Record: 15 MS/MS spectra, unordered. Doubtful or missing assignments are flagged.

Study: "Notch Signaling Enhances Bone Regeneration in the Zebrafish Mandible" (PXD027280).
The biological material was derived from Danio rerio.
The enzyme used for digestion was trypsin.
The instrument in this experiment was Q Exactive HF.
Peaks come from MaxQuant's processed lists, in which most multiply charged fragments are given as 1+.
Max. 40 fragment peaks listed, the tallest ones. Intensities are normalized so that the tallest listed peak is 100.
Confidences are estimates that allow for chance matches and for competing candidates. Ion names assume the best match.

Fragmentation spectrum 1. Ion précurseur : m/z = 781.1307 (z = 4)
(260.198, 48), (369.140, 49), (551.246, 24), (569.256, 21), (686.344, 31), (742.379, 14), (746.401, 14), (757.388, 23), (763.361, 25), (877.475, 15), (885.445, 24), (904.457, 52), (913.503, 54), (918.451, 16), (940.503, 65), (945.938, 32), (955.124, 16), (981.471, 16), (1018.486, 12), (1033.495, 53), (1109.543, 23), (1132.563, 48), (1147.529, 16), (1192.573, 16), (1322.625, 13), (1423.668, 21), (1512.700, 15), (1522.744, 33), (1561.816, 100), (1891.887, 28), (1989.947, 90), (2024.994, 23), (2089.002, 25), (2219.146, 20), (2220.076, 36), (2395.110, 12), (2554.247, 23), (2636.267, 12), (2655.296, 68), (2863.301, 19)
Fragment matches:
260.198,y2 +LK
686.344,y6
757.388,y7 +A
904.457,y8 +F
1033.495,y9 +E
1132.563,y10 +V
2220.076,y20
885.445,y24 3+
918.451,y25 3+ +V
369.140,b4
569.256,b6 +VT
945.938,b18 2+
1989.947,b19 +V
2089.002,b20 +V
1109.543,b21 2+ +E
2636.267,y24-H2O
551.246,b6-H2O
Best candidate: [Gln->pyro-Glu]-QAGEVTFADAHRPNLNEGVVEFASHSDLK (prob. 90%)
Formula: C136H205N39O46
Explained intensity: 49%
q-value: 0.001
Protein: Serine/arginine-rich splicing factor 5 (srsf5b, Q6DHJ0)
Measured neutral mass: 3120.494 Da

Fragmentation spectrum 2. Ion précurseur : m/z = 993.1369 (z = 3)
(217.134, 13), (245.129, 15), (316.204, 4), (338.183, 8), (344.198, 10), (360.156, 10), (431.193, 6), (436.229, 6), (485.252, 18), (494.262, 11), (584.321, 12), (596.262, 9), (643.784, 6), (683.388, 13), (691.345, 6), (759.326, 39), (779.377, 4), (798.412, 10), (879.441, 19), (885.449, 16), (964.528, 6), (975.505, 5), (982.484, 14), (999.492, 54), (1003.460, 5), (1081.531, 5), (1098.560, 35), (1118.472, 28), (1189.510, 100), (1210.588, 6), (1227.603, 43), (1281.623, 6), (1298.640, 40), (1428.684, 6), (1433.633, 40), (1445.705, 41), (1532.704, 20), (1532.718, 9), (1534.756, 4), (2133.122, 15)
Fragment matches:
338.183,y2 +YR
485.252,y3 +F
584.321,y4 +V
683.388,y5 +V
798.412,y6 +D
885.449,y7 +S
999.492,y8 +N
1098.560,y9 +V
1227.603,y10 +E
1298.640,y11 +A
1445.705,y12 +F
436.229,b4
596.262,b5 +C[Carbamidomethyl]
759.326,b6 +Y
1118.472,b9 +PFD
1189.510,b10 +A
643.784,b11 2+ +P
1433.633,b12 +F
1532.704,b13 +V
1081.531,y9-NH3
1281.623,y11-NH3
1428.684,y12-NH3
217.134,PF-CO internal
245.129,PF internal
344.198,PFV internal
360.156,PFD internal
431.193,PFDA internal
691.345,PFVFAE internal
Best candidate: HGQIC[Carbamidomethyl]YPFDAPFVFAEVNSDVVFYR (prob. 99%)
Formula: C140H193N33O38S
Explained intensity: 86%
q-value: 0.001
Protein: protein-glutamine gamma-glutamyltransferase (f13a1b, Q08CA3)
Measured neutral mass: 2976.389 Da

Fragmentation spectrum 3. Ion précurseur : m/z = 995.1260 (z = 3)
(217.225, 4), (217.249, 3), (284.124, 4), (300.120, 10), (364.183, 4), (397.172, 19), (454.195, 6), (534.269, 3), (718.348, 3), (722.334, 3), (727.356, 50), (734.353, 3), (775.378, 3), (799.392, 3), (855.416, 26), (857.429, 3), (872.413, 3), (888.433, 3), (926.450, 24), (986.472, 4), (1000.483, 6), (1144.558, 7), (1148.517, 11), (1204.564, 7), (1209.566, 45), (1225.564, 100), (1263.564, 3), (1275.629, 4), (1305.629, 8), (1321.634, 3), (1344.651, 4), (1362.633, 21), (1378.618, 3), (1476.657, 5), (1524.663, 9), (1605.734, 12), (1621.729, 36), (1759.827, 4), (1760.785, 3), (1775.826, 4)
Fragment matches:
1225.564,y13
1524.663,y16 +P[Oxidation]GE
1621.729,y17 +P
534.269,b7
718.348,b9 +SP
775.378,b10 +G
872.413,b11 +P
1000.483,b12 +Q
1204.564,b14 +GF
1305.629,b15 +T
1362.633,b16 +G
1344.651,b16-H2O
284.124,GEP internal
300.120,P[Oxidation]GE internal
397.172,PP[Oxidation]GE internal
454.195,P[Oxidation]GEPG internal
Best candidate: GPPGPAGSPGPQGFTGPP[Oxidation]GEPGEPGSPGPMGSR (prob. 80%) or GPPGPAGSPGPQGFTGPPGEPGEPGSPGPM[Oxidation]GSR (prob. 10%)
The fragments leave the site open.
Protein: Collagen, type I, alpha 1b isoform X1 (col1a1b, A0A8M2B227)
Measured neutral mass: 2982.356 Da

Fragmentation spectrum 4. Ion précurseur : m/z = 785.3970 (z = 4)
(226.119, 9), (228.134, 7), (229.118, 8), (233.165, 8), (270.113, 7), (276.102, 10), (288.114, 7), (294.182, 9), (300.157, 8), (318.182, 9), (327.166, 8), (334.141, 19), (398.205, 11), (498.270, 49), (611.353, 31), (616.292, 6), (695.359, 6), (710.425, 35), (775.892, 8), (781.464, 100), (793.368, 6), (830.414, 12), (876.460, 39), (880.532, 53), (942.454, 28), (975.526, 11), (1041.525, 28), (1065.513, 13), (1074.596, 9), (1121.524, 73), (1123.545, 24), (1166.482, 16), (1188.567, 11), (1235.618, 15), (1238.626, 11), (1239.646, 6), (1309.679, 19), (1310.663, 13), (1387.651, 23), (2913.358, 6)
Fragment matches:
294.182,y2 +FK
498.270,y4 +GF
611.353,y5 +I
710.425,y6 +V
781.464,y7 +A
880.532,y8 +V
1238.626,y11 +DNE
1309.679,y12 +A
876.460,y16 2+
327.166,b4
398.205,b5 +A
942.454,b10
1041.525,b11 +V
1188.567,b12 +M[Oxidation]
1387.651,b14 +QA
228.134,a3
226.119,GPA internal
229.118,EV internal
276.102,M[Oxidation]Q internal
300.157,IAD internal
318.182,IGF internal
Best candidate: TGPAATTLNDVM[Oxidation]QAESIIADNEVAVIGFFK (prob. 90%)
Formula: C138H220N34O47S
Explained intensity: 66%
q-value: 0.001
Protein: Protein disulfide-isomerase (p4hb, A0A0R4IPV5)
Measured neutral mass: 3137.559 Da

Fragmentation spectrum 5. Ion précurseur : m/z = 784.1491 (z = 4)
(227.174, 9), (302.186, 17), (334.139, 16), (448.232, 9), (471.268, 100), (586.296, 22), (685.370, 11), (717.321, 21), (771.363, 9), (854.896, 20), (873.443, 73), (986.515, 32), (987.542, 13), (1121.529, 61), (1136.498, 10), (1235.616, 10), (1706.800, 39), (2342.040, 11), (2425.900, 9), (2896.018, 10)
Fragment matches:
471.268,y4
586.296,y5 +D
685.370,y6 +V
873.443,y8 +ST
986.515,y9 +I
1706.800,b14
771.363,b13-H2O 2+
227.174,II internal
Best candidate: VTVFQQNQHYAENFIQSIISTVDPAQR (prob. 60%)
Measured neutral mass: 3132.567 Da

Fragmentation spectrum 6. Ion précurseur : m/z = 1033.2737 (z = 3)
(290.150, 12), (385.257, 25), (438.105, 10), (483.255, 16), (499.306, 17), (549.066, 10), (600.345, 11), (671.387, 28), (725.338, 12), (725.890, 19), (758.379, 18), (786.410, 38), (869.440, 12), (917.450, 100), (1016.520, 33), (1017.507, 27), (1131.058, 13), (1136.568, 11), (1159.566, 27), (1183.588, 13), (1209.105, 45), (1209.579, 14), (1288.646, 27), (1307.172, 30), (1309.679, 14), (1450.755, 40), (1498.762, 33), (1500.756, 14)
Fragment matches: none
Best candidate: not identified
Measured neutral mass: 3096.799 Da

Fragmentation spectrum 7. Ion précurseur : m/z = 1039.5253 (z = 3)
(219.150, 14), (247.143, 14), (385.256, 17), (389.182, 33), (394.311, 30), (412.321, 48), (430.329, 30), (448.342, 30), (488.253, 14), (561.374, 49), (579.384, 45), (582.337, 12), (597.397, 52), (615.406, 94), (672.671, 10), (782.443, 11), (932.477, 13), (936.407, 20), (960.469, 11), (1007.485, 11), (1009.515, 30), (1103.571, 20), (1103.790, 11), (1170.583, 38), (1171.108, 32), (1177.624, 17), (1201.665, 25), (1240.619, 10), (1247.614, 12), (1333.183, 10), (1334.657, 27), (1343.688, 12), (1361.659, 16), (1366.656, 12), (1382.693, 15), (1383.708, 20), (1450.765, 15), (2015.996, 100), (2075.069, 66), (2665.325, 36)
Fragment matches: none
Best candidate: unidentified
Measured neutral mass: 3115.554 Da

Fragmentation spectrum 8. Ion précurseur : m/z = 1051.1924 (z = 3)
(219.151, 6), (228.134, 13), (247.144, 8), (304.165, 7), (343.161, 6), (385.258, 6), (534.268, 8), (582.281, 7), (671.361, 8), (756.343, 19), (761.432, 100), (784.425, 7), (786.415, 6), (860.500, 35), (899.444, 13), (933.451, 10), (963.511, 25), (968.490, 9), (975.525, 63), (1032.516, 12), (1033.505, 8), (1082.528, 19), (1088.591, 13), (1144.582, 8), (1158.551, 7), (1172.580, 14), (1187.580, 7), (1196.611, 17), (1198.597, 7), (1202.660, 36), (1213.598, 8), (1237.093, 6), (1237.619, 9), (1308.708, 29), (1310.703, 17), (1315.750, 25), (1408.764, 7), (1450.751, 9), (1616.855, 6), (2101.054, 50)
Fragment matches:
761.432,y6
860.500,y7 +V
975.525,y8 +D
1088.591,y9 +L
1202.660,y10 +N
1315.750,y11 +I
1616.855,y14 +DSV
784.425,b8
899.444,b9 +D
1158.551,b11 +C[Carbamidomethyl]V
582.281,b6-H2O
228.134,IN internal
343.161,NLD internal
Best candidate: TVAQAEALDC[Carbamidomethyl]VYDVDSVINLDVPFQTIR (prob. 90%)
Formula: C138H219N35O47S
Explained intensity: 49%
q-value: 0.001
Protein: GTP:AMP phosphotransferase AK3, mitochondrial (ak3, F1R4S7)
Measured neutral mass: 3150.555 Da

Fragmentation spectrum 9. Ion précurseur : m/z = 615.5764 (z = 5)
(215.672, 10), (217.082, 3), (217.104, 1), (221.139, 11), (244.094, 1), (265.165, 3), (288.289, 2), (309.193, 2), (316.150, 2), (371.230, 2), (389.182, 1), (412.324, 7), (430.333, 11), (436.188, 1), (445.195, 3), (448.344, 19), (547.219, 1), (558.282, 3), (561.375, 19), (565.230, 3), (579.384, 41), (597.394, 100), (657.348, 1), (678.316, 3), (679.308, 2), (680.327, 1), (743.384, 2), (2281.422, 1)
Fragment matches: none
Best candidate: no reliable match
Measured neutral mass: 3072.846 Da

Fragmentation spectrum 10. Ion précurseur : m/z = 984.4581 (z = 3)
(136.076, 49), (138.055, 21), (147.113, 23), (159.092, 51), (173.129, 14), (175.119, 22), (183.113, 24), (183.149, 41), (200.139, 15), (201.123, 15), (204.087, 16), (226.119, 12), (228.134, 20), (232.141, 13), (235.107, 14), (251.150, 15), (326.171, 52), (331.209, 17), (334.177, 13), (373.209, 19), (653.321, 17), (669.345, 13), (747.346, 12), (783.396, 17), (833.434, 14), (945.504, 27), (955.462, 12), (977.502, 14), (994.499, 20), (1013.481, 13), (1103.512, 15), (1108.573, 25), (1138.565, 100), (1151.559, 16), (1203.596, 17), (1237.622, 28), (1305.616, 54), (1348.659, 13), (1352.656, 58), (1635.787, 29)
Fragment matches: none
Best candidate: none found
Measured neutral mass: 2950.352 Da

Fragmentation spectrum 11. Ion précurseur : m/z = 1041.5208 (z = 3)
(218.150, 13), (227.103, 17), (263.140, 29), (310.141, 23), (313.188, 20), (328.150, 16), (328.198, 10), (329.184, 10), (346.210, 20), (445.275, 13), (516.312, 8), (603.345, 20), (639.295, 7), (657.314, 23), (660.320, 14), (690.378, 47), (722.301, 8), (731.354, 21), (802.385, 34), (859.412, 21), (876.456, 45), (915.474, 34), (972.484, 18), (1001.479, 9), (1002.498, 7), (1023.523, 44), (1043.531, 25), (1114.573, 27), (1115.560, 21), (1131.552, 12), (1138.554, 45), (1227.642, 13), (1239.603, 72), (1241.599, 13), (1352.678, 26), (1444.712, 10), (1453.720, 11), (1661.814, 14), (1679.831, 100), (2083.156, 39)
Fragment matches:
218.150,y2 +AK
346.210,y3 +Q
445.275,y4 +V
516.312,y5 +A
603.345,y6 +S
690.378,y7 +S
876.456,y8 +W
1023.523,y9 +F
1138.554,y10 +D
1239.603,y11 +T
1352.678,y12 +L
1453.720,y13 +T
1679.831,y15 +PE
313.188,b3 +AQI
859.412,b8
972.484,b9 +L
1043.531,b10 +A
1114.573,b11 +A
1227.642,b12 +L
328.198,y3-H2O
329.184,y3-NH3
1661.814,y15-H2O
227.103,EP internal
310.141,PET-H2O internal
328.150,PET internal
660.320,PFAAC[Carbamidomethyl]L internal
Best candidate: AQIPFAAC[Carbamidomethyl]LAALSEPETLTDFWSSAVQAK (prob. 99%)
Formula: C141H216N34O44S
Explained intensity: 72%
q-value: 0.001
Protein: Ubiquitin carboxyl-terminal hydrolase (usp5, Q1MT86)
Measured neutral mass: 3121.541 Da

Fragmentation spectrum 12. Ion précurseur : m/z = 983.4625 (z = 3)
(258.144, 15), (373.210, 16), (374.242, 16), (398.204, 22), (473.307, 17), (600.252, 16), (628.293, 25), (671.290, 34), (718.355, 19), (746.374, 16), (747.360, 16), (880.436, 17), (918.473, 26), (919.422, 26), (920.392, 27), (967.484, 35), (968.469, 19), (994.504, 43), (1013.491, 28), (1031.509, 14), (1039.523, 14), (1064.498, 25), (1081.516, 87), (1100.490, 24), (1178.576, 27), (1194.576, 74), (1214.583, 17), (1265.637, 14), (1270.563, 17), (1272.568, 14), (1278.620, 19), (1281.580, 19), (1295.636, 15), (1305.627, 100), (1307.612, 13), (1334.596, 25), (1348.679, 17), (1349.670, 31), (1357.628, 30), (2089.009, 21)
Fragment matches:
374.242,y3 +VQK
473.307,y4 +V
880.436,y7 +DYE
967.484,y8 +S
1081.516,y9 +N
1295.636,y11 +TL
258.144,y2-NH3
1064.498,y9-NH3
1278.620,y11-NH3
Best candidate: ANYSLNTDDPTIFNSTLNSDYEVVQK (prob. 60%)
Measured neutral mass: 2947.366 Da

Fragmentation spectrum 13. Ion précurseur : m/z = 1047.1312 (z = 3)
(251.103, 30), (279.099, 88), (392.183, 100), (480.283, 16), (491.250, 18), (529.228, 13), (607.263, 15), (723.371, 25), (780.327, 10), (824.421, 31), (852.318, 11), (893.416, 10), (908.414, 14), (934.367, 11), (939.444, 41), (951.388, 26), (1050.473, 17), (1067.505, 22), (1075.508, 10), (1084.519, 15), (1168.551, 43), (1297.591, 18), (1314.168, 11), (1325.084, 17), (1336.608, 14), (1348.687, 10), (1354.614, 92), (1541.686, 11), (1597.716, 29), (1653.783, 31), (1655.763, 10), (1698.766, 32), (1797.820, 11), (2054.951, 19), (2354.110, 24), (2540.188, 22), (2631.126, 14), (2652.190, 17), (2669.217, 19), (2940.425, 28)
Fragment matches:
480.283,y4
723.371,y7 +GGE
824.421,y8 +T
939.444,y9 +D
1067.505,y10 +Q
1168.551,y11 +T
1297.591,y12 +E
1354.614,y13 +G
1597.716,y15 +GW
1698.766,y16 +T
1797.820,y17 +V
1325.084,y24 2+
279.099,b2 +DY
392.183,b3 +I
491.250,b4 +V
1050.473,y10-NH3
1336.608,y13-H2O
2631.126,y24-H2O
251.103,a2
529.228,PSNTE internal
Best candidate: DYIVPSNTEC[Carbamidomethyl]YVTGWGETQDTGGEGYLK (prob. 99%)
Formula: C137H199N33O50S
Explained intensity: 67%
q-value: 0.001
Protein: Plasminogen (plg, F1Q890)
Measured neutral mass: 3138.372 Da

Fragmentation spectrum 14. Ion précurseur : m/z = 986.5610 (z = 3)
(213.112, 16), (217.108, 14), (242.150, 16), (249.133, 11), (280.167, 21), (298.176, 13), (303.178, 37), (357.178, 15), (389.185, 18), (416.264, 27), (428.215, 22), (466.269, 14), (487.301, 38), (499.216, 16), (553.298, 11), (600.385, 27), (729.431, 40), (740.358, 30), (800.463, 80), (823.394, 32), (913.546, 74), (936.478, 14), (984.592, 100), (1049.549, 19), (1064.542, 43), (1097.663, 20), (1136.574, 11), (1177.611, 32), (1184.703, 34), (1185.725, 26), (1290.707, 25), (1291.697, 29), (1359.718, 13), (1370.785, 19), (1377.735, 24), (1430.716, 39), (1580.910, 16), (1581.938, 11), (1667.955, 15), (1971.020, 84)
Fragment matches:
303.178,y3 +GAR
416.264,y4 +L
487.301,y5 +A
600.385,y6 +L
729.431,y7 +E
800.463,y8 +A
913.546,y9 +L
984.592,y10 +A
1097.663,y11 +L
1184.703,y12 +S
1370.785,y14 +SV
1580.910,y16 +PL
1667.955,y17 +S
242.150,b2 +LQ
740.358,b7
1064.542,b10 +PNI
1177.611,b11 +I
1290.707,b12 +I
1377.735,b13 +S
1359.718,b13-H2O
280.167,ISP-H2O internal
298.176,ISP internal
499.216,PGSEQ internal
Best candidate: LQPGSEQPNIIISPLSVSLALAELALGAR (prob. 99%)
Formula: C132H225N35O41
Explained intensity: 66%
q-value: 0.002
Protein: Alpha-2-antiplasmin (serpinf2a, F6NQ58)
Measured neutral mass: 2956.661 Da

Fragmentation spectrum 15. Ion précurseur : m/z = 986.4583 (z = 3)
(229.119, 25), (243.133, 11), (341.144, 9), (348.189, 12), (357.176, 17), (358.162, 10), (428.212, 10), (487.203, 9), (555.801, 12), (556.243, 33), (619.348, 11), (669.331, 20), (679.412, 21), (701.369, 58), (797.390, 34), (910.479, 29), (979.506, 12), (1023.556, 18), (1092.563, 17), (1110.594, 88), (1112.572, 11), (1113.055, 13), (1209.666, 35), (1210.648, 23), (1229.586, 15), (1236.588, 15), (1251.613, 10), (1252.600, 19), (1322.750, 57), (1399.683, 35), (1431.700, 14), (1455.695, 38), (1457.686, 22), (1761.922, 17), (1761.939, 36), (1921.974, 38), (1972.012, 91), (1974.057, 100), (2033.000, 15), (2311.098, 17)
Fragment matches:
556.243,y4
669.331,y5 +I
797.390,y6 +Q
910.479,y7 +L
1023.556,y8 +L
1110.594,y9 +S
555.801,y9 2+
1209.666,y10 +V
1322.750,y11 +L
1761.939,y15
1921.974,y16 +C[Carbamidomethyl]
1112.572,y19 2+ +SSQ
2311.098,y20 +S
229.119,b2 +LD
358.162,b3 +E
487.203,b4 +E
1092.563,y9-H2O
2033.000,y17-NH3
341.144,PEN internal
Best candidate: LDEEC[Carbamidomethyl]SSSQC[Carbamidomethyl]PENVLVSLLQIHEDR (prob. 99%)
Formula: C121H197N35O47S2
Explained intensity: 48%
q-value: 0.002
Protein: Uncharacterized protein LOC559822 (zgc:162184, A4QNV6)
Measured neutral mass: 2956.353 Da